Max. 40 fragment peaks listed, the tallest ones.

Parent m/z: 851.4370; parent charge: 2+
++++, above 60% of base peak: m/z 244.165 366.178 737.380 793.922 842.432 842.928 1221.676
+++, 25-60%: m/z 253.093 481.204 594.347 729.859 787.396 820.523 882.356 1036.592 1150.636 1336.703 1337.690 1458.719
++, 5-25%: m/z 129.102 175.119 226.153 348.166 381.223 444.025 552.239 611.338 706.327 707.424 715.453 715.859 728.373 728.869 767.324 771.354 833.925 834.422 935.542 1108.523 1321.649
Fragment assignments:
y_2+ +PK	244.165
y_3+ +H	381.223
y_5+ +GR	594.347
y_6+ +I	707.424
y_7+ +L	820.523
y_8+ +D	935.542
y_9+ +T	1036.592
y_10+ +N	1150.636
y_11+ +A	1221.676
y_11++	611.338
y_12+ +D	1336.703
y_13++ +H	737.380
y_14++ +L	793.922
b_3+ +DLH	366.178
b_4+ +D	481.204
b_5+ +A	552.239
b_7+ +NT	767.324
b_8+ +D	882.356
b_10+ +LI	1108.523
b_12+ +GR	1321.649
b_13+ +H	1458.719
b_13++	729.859
y_1-H2O+	129.102
y_2-H2O+	226.153
y_13-H2O++	728.373
y_13-NH3++	728.869
b_3-H2O+	348.166
p-H2O++	842.432
p-NH3++	842.928
internal HD	253.093
Suggested sequence: DLHDANTDLIGRHPK (almost certain, 99%)
Modifications: none
Molecular formula: C72H116N24O24
Share of listed intensity explained: 86%
Bonds covered: 12 of 14
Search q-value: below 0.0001
From protein: Monocarboxylate transporter 1 (SLC16A1, P53985)
Residues: 225-239
Species: Homo sapiens
Measured neutral mass: 1700.859 Da
Stretches of unproven order: G11-R12, P14-K15

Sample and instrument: Organisms in this study: Homo sapiens and Mus musculus. Proteolytic enzyme: trypsin. Measured on Q Exactive.